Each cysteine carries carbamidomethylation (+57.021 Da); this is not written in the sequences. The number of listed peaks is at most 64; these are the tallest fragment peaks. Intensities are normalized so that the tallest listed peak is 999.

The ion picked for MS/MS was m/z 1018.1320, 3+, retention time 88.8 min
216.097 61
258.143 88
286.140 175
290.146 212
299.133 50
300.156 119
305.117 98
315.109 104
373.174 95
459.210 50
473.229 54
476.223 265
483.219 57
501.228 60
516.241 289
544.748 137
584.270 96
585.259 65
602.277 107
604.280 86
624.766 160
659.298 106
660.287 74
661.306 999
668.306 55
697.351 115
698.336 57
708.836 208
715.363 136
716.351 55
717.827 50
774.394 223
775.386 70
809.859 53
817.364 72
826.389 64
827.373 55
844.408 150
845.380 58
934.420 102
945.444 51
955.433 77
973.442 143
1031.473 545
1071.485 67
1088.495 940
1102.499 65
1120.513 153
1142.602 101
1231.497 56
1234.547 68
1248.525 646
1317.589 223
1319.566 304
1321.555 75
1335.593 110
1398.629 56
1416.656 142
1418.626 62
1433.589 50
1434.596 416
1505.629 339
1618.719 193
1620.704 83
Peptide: DGISQTLEEFGGTVLAN[+0.9840]ACGPCIGQWDR
Confidence: 0.99
Elemental formula: C129H198N36O46S2
Calculated mass: 3051.3702 Da
Matched intensity: 85%
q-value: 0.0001
Source protein: Aconitate hydratase, mitochondrial (PSYICH_LOCUS15597, A0A9P0GMS2)
Order taken from the database: D1-I3, D27-R28
Matched peaks: 216.097 -> int SQ, 258.143 -> a3, 286.140 -> b3, 290.146 -> y2, 300.156 -> int LAN[+0.9840], 373.174 -> b4, 476.223 -> y3, 483.219 -> b5-H2O, 501.228 -> b5, 516.241 -> y8++, 544.748 -> y9++, 584.270 -> b6-H2O, 585.259 -> b6-NH3, 602.277 -> b6, 604.280 -> y4, 624.766 -> y10++, 660.287 -> y11++, 661.306 -> y5, 697.351 -> b7-H2O, 698.336 -> b7-NH3, 715.363 -> b7, 774.394 -> y6, 809.859 -> y14++, 826.389 -> b8-H2O, 827.373 -> b8-NH3, 844.408 -> b8, 934.420 -> y7, 955.433 -> b9-H2O, 973.442 -> b9, 1031.473 -> y8, 1071.485 -> y9-NH3, 1088.495 -> y9, 1102.499 -> b10-H2O, 1120.513 -> b10, 1231.497 -> y10-NH3, 1234.547 -> b12, 1248.525 -> y10, 1317.589 -> b13-H2O, 1319.566 -> y11, 1335.593 -> b13, 1416.656 -> b14-H2O, 1434.596 -> y12, 1505.629 -> y13, 1618.719 -> y14

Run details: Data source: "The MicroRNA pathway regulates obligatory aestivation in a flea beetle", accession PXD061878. Biological source: Psylliodes chrysocephalus. Digestion: trypsin. The instrument in this experiment was Q Exactive; ions were fragmented by HCD.